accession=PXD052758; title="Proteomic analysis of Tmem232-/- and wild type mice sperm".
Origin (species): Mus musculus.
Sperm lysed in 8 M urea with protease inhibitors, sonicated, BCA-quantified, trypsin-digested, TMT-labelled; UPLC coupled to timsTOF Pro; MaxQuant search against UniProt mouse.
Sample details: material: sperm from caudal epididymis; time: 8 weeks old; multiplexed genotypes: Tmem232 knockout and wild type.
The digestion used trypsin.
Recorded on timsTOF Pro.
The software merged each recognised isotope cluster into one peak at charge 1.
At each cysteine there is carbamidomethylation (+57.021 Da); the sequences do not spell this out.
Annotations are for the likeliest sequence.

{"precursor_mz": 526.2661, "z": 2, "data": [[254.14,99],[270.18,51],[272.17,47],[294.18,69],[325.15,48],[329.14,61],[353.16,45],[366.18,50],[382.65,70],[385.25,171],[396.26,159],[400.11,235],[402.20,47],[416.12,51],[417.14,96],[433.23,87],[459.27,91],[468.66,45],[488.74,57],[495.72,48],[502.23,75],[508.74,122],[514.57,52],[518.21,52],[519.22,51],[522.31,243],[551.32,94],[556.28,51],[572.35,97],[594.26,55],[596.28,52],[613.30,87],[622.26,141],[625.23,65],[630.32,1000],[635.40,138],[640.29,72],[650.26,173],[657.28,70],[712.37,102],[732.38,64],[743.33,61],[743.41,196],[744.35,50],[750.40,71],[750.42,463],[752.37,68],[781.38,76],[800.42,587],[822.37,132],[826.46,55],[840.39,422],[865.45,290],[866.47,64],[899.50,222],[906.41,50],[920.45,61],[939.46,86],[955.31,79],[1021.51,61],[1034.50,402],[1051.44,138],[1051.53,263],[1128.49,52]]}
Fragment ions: y2 +PR at 272.17; y3 +L at 385.25; y4 +H at 522.31; y5 +I at 635.40; y6 +D at 750.42; y7 +D at 865.45; y7²⁺ at 433.23; b3 +WDD at 417.14; p at 1051.53
Shortlist:
  WDDIHLPR [very strong, 99%]
Calculated monoisotopic mass: 1050.5247 Da
Intensity explained: 21%
Bond coverage: 6 of 7
Protein match: Sperm-associated microtubule inner protein 10 (Spmip10, Q9D9I1)
Taxon: Mus musculus
Neutral mass: 1050.518 Da
Residues the ladder does not order: P7-R8